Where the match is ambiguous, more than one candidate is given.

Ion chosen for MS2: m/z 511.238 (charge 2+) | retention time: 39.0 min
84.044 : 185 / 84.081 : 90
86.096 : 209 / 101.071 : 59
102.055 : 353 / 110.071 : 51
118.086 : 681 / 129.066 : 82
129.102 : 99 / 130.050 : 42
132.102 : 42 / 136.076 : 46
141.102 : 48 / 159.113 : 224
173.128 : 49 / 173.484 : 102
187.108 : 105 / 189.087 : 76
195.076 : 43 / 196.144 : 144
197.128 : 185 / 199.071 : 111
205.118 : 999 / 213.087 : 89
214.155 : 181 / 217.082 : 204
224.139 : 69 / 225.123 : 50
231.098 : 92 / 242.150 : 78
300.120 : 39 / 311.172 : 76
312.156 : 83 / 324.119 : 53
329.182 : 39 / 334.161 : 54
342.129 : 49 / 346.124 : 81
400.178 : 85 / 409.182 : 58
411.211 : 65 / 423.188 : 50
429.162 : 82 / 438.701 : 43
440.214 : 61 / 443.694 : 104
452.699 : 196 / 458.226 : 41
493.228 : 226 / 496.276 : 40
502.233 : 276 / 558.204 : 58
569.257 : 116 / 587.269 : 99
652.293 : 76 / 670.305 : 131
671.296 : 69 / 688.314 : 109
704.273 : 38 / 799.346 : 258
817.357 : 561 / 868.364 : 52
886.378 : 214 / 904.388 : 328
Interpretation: QISEETESV (0.99)
Molecular formula: C41H68N10O20
Calculated monoisotopic mass: 1020.4611 Da
Matched intensity: 70%
Backbone bonds with an ion: 7 of 8
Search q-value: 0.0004
Source protein: E3 ubiquitin-protein ligase NEDD4 (NEDD4, P46934)
Protein's organism: Homo sapiens
Precursor neutral mass: 1020.461 Da
Order not shown by the fragments: Q1-I2
Fragment matches: [(118.086, "y1"), (205.118, "y2"), (334.161, "y3"), (242.150, "b2"), (329.182, "b3"), (458.226, "b4"), (587.269, "b5"), (688.314, "b6"), (817.357, "b7"), (904.388, "b8"), (187.108, "y2-H2O"), (224.139, "b2-H2O"), (225.123, "b2-NH3"), (311.172, "b3-H2O"), (312.156, "b3-NH3"), (440.214, "b4-H2O"), (569.257, "b5-H2O"), (670.305, "b6-H2O"), (799.346, "b7-H2O"), (886.378, "b8-H2O"), (101.071, "a1"), (214.155, "a2"), (502.233, "parent-H2O++"), (189.087, "internal SE-CO"), (199.071, "internal SE-H2O"), (213.087, "internal ET-H2O"), (217.082, "internal SE"), (231.098, "internal ET"), (346.124, "internal SEE"), (84.044, "immonium E-H2O"), (86.096, "immonium L/I"), (102.055, "immonium E")]

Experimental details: Organism: Homo sapiens. The sample: run type: fraction series; strain: SK-N-MC expressing HLA-A*02:01; material: cells; health: Ewing sarcoma; treatment: interferon gamma; dose: 100 IU/mL; time: 24 h; extract: HLA class I peptides (bb7.2 immunoprecipitation); fraction: 10. Digestion protocol: none (no protease). MS2 spectra: HCD, acquired on Orbitrap Fusion.